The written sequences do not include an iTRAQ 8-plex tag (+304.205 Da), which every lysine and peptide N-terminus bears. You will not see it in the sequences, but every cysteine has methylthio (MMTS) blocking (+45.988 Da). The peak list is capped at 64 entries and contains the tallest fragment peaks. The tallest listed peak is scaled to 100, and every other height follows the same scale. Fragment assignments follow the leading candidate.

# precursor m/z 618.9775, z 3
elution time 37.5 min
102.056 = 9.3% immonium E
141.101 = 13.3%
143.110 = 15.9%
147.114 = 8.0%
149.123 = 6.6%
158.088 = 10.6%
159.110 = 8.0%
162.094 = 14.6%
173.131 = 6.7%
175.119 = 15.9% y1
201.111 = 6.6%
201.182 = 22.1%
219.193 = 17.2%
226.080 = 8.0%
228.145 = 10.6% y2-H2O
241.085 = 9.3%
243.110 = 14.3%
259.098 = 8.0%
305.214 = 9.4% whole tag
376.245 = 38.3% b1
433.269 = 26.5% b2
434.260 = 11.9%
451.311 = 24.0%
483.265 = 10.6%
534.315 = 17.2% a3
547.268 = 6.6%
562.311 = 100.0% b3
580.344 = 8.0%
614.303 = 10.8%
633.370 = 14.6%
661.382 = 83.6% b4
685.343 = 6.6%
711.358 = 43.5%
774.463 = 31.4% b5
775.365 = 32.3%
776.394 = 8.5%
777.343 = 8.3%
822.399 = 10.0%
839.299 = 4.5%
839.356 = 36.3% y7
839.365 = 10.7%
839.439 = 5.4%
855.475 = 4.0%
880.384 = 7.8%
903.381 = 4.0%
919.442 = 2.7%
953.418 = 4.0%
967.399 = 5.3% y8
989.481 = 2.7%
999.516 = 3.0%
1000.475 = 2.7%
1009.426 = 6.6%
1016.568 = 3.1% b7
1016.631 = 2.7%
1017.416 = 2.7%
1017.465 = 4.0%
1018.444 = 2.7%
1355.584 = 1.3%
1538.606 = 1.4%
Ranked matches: {"AGEVINQPMM[Oxidation]M[Oxidation]AAR": "tentative", "AGEVINQPM[Oxidation]MM[Oxidation]AAR": "speculative", "AGEVINQPM[Oxidation]M[Oxidation]MAAR": "speculative"}
From protein: Vinculin (VCL, P18206)
Residues: 890-903

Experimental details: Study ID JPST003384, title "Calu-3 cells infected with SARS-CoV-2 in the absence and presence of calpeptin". In terms of species, the sample is from Homo sapiens. Recorded for this sample: strain: Calu-3; material: cells. Proteins were cut into peptides with trypsin. The experiment used TripleTOF 5600 as its mass spectrometer.